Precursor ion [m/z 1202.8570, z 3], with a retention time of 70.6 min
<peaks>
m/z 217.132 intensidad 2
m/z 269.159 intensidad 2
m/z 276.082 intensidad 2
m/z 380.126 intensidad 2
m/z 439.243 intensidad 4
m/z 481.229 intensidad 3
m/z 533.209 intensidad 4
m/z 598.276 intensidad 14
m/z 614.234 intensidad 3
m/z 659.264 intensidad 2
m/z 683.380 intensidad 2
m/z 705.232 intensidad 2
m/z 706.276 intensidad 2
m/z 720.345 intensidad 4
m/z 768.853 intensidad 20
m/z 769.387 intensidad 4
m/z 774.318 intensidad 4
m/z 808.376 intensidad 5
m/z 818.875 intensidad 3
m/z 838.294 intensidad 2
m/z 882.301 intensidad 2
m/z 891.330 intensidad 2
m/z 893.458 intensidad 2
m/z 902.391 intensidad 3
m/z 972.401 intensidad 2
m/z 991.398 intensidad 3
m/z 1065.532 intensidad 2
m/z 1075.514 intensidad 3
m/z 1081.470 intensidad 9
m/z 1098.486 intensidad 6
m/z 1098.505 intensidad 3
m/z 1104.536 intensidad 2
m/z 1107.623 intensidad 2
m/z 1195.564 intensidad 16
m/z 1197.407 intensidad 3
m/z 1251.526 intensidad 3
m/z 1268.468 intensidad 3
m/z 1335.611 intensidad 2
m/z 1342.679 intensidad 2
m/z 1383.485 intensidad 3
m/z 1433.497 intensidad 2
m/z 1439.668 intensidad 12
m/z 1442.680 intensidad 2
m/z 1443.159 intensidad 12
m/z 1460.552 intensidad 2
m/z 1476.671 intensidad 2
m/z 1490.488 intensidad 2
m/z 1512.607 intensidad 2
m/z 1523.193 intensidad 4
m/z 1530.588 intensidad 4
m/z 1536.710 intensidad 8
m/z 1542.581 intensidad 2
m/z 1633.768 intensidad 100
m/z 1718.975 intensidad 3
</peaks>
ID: TVSDC[Carbamidomethyl]C[Carbamidomethyl]PDFWDFC[Carbamidomethyl]LGIPPPFPPVQGC[Carbamidomethyl]MHGGR
Assignment confidence: 0.90
PTMs: carbamidomethylation on C5, carbamidomethylation on C6, carbamidomethylation on C13 and carbamidomethylation on C26 | Formula: C159H228N42O45S5 | Bonds covered: 10 of 30 | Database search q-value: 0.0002 | Source protein: Tubulointerstitial nephritis antigen-like (Tinagl1, Q99JR5) | Residues: 79-109 | Observed mass: 3605.549 Da | Order taken from the database: T1-C6, P7-W10, C13-I16, P19-F20, P22-Q24, G25-R31
Peaks accounted for: 598.276 y11++; 705.232 b6-H2O; 720.345 y13++; 768.853 y14++; 774.318 y7; 1081.470 y10-NH3; 1098.486 y10; 1195.564 y11; 1268.468 b10; 1383.485 b11; 1439.668 y13; 1442.680 y25++; 1530.588 b12; 1536.710 y14; 1633.768 y15

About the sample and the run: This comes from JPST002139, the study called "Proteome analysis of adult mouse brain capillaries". Species sampled: Mus musculus. Digestion was done with trypsin. Acquired on TripleTOF 5600.